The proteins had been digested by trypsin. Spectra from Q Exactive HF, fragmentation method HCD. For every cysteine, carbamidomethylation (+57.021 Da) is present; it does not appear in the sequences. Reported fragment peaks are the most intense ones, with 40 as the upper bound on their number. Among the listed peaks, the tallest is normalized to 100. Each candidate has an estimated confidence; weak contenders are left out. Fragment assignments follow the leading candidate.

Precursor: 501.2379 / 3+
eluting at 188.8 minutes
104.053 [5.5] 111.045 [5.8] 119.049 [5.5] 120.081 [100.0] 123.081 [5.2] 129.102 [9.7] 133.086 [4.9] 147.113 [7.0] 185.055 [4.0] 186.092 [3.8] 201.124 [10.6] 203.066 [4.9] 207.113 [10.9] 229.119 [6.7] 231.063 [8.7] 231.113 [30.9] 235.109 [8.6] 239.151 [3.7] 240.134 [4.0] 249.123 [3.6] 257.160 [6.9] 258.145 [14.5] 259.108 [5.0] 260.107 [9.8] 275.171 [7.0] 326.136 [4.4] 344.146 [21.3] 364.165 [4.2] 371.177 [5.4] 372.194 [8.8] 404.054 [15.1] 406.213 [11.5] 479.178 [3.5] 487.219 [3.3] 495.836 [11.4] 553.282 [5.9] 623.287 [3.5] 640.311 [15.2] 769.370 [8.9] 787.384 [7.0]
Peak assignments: y1 = 147.113 | y2 = 275.171 | y3 = 406.213 | y4 = 553.282 | y5 = 640.311 | y6 = 787.384 | b2 = 259.108 | b3 = 372.194 | b4 = 487.219 | y1-H2O = 129.102 | y2-H2O = 257.160 | y2-NH3 = 258.145 | y5-NH3 = 623.287 | y6-H2O = 769.370 | a2 = 231.113 | int LD-CO = 201.124 | int DD-CO = 203.066 | int FS-CO = 207.113 | int LD = 229.119 | int DD = 231.063 | int FS = 235.109 | int MQ = 260.107 | int LDD = 344.146 | imm. M = 104.053 | imm. F = 120.081
Ranked matches:
- [Glu->pyro-Glu]-EFLDDLFSFMQK	moderate
Observed mass: 1500.692 Da